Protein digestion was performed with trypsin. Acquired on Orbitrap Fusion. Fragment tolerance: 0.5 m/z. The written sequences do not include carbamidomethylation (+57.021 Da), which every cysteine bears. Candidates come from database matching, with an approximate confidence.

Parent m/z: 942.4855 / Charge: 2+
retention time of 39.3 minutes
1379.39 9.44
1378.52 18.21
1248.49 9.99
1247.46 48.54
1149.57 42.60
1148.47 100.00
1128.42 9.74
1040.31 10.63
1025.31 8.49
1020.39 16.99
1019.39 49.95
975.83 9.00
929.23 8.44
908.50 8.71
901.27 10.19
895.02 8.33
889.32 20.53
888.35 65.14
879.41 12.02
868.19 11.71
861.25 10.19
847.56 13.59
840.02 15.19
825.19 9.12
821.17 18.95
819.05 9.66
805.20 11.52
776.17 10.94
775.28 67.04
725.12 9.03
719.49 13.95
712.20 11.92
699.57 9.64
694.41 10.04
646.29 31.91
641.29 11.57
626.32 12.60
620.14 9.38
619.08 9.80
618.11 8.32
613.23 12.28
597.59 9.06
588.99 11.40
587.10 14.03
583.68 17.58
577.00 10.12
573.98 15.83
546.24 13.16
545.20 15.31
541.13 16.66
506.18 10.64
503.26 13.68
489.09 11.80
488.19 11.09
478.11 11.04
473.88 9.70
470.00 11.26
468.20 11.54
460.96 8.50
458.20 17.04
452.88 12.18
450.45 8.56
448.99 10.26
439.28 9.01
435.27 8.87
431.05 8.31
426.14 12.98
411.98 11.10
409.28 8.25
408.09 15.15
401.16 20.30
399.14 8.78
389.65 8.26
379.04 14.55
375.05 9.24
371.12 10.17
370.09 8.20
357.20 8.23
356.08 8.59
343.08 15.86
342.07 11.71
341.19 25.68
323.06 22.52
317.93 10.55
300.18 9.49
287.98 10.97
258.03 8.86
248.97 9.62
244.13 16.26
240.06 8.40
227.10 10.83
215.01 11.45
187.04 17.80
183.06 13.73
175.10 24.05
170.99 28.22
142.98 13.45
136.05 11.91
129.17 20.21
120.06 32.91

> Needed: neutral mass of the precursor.
The m/z less the proton mass (1.00728), all multiplied by 2, is 1882.956 Da.

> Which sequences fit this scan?
1. GLSTFMVEMIETSGIIR (firm)

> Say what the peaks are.
mz,ion
175.10,y(1)
287.98,y(2)
401.16,y(3)
458.20,y(4)
545.20,y(5)
646.29,y(6)
775.28,y(7)
888.35,y(8)
1019.39,y(9)
1148.47,y(10)
1247.46,y(11)
1378.52,y(12)
170.99,b(2)
258.03,b(3)
506.18,b(5)
240.06,b(3)-18
488.19,b(5)-18
142.98,a(2)
478.11,a(5)
120.06,immonium F
776.17,y(7)+i
889.32,y(8)+i
1020.39,y(9)+i
1149.57,y(10)+i
1248.49,y(11)+i
1379.39,y(12)+i

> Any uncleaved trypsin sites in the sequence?
Zero missed sites.

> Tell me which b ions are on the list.
b2, b3 and b5.